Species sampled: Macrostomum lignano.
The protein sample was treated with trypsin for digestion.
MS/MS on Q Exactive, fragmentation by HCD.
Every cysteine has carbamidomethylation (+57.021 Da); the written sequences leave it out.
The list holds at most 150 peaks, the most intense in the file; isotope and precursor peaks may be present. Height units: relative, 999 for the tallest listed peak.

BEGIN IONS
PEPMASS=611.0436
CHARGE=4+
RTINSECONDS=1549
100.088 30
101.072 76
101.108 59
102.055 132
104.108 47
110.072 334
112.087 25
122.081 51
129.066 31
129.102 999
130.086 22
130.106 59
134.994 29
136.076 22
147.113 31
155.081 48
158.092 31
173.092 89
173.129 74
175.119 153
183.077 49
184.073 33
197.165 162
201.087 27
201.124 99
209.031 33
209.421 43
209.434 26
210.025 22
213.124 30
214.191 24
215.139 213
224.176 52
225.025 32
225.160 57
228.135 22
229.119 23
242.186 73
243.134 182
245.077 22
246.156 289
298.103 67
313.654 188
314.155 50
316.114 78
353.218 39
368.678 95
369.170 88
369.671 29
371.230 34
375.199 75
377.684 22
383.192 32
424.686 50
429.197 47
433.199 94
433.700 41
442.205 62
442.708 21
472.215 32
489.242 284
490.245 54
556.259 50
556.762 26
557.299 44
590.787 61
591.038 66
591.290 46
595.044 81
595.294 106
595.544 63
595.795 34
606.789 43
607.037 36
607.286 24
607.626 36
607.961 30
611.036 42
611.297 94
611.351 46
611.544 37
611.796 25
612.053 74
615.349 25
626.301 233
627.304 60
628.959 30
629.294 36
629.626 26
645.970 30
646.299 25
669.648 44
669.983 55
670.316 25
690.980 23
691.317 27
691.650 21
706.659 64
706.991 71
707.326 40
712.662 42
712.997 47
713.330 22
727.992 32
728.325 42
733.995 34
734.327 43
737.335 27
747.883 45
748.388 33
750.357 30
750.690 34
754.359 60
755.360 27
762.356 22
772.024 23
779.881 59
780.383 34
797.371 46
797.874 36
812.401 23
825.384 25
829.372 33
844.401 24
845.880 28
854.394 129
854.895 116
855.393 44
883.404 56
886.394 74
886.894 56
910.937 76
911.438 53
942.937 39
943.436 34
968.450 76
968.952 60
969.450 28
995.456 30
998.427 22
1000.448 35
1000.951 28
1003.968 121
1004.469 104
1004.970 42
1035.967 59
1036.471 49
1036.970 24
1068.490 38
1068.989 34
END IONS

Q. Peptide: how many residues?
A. A total of 21 residues.

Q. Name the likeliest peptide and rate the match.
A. KLEADINAM[+15.9949]RGDLDEQHNEAR (confidence 99%)

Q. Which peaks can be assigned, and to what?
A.
ion	m/z
imm Q	101.07
a1	101.11
imm E	102.06
imm H	110.07
imm R-NH3	112.09
y1-NH3	158.09
internal EA-CO	173.09
y1	175.12
internal EA-H2O	183.08
internal EA	201.09
internal DI-CO	201.12
b4-NH3^2+	213.12
a2	214.19
internal LE-CO	215.14
b2-H2O	224.18
b2-NH3	225.16
internal IN	228.14
internal DI	229.12
b2	242.19
internal LE	243.13
internal DE	245.08
y2	246.16
internal EAD-H2O	298.10
y5^2+	313.65
y5^2+ isotope	314.16
internal EAD	316.11
b3-H2O	353.22
y6-H2O^2+	368.68
y6-NH3^2+	369.17
y6-NH3^2+ isotope	369.67
b3	371.23
y3	375.20
y6^2+	377.68
internal LEAD	429.20
y7-H2O^2+	433.20
y7-H2O^2+ isotope	433.70
y7^2+	442.21
y7^2+ isotope	442.71
y4-NH3	472.22
y4	489.24
y4 isotope	490.25
y9^2+	556.26
y9^2+ isotope	556.76
b5	557.30
prec-CH4SO^4+	595.04
prec-CH4SO^4+ isotope	595.29
prec-CH4SO^4+ 2nd isotope	595.54
prec-CH4SO^4+ 3rd isotope	595.80
prec-NH3^4+	606.79
prec-NH3^4+ isotope	607.04
prec-NH3^4+ 2nd isotope	607.29
y5	626.30
y5 isotope	627.30
y16^3+	628.96
y16^3+ isotope	629.29
y16^3+ 2nd isotope	629.63
y18^3+	690.98
y18^3+ isotope	691.32
y18^3+ 2nd isotope	691.65
y19^3+	734.00
y19^3+ isotope	734.33
y6-NH3	737.34
y6	754.36
y6 isotope	755.36
b14^2+	779.88
b14^2+ isotope	780.38
y14-CH4SO^2+	797.37
y14-CH4SO^2+ isotope	797.87
y14^2+	829.37
b15^2+	844.40
y15-CH4SO^2+	854.39
y15-CH4SO^2+ isotope	854.90
y15-CH4SO^2+ 2nd isotope	855.39
y7	883.40
y15^2+	886.39
y15^2+ isotope	886.89
y16-CH4SO^2+	910.94
y16-CH4SO^2+ isotope	911.44
y16^2+	942.94
y16^2+ isotope	943.44
b17-NH3^2+	968.45
b17-NH3^2+ isotope	968.95
b17-NH3^2+ 2nd isotope	969.45
y8	998.43
y17^2+	1000.45
y17^2+ isotope	1000.95
y18-CH4SO^2+	1003.97
y18-CH4SO^2+ isotope	1004.47
y18-CH4SO^2+ 2nd isotope	1004.97
y18^2+	1035.97
y18^2+ isotope	1036.47
y18^2+ 2nd isotope	1036.97

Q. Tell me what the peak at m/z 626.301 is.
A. Assignment for m/z 626.301: y5, i.e. the last 5 residues (HNEAR), charge 1+.